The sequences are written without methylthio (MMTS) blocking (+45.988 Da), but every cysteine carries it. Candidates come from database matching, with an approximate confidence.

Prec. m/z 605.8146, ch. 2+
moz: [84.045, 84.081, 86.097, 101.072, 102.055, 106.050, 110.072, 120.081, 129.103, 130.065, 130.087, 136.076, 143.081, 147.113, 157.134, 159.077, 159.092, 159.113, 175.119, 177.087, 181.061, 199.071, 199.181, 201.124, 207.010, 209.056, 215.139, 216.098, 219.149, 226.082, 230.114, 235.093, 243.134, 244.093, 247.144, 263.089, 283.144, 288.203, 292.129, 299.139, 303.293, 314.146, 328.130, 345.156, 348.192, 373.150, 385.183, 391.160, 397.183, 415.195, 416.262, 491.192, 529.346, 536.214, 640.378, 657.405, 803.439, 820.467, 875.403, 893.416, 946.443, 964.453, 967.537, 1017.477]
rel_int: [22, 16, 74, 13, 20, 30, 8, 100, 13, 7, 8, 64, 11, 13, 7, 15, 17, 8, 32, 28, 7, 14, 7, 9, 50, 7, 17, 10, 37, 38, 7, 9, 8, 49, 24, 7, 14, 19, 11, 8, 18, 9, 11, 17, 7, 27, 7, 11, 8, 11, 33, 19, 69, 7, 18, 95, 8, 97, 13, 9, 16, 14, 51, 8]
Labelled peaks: imm(E-18) 84.045, imm(L/I) 86.097, imm(Q) 101.072, a1 102.055, imm(F) 120.081, imm(Y) 136.076, y1 175.119, a2 216.098, b2-18 226.082, b2 244.093, y2 288.203, internal YQ 292.129, b3-18 373.150, b3 391.160, y3 416.262, y4 529.346, b4-18 536.214, y5-17 640.378, y5 657.405, y6-17 803.439, y6 820.467, y7 967.537
Peptide call: ENFYQLQLR (0.99)
Modifications: none
Chemical formula: C55H83N15O16
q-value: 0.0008
Protein match: Probable helicase senataxin (Setx, A2AKX3)
Location: 1751-1759
Precursor neutral mass: 1209.615 Da
Residues whose order the peaks leave open: E1-N2

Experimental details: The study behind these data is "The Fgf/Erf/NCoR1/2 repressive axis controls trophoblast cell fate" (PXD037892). Source species: Mus musculus. The sample: strain: TSGFP trophoblast stem cell line; material: trophoblast stem cells; genotype: Tbl1x-3xFlag overexpression; treatment: PD0325901; dose: 3 µM; extract: anti-FLAG co-immunoprecipitation of nuclear extract, on-bead digest; method: Q Exactive HF. Digestion was done with trypsin. Precursor fragmentation: HCD.